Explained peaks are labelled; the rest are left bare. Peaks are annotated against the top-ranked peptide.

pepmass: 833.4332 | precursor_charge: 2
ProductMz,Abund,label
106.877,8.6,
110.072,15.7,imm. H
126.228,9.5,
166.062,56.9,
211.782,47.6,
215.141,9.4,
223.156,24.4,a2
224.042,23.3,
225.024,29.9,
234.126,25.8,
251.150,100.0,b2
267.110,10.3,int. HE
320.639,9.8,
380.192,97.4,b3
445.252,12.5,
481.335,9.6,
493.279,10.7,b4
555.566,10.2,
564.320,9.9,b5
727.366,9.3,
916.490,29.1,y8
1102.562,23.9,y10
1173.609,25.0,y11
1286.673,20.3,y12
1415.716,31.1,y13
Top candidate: IHEIAGEPFNINSPK (confidence 90%)
Mods: none
Share of listed intensity explained: 60%
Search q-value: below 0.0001
Source protein: DNA polymerase I (polA, O34996)
Location: 522-536
Species: Bacillus subtilis
Measured neutral mass: 1664.852 Da
Stretches of unproven order: I1-H2, G6-E7, P8-K15

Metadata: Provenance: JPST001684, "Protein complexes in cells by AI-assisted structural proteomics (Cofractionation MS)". Sample organism: Bacillus subtilis subsp. subtilis str. 168. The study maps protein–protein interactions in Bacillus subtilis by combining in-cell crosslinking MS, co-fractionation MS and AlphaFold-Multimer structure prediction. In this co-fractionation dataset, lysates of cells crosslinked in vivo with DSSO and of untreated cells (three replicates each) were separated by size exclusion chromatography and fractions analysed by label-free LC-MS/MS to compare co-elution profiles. Experimental condition: strain: 168. Peptides were generated by digestion with trypsin. Acquisition instrument: Q Exactive.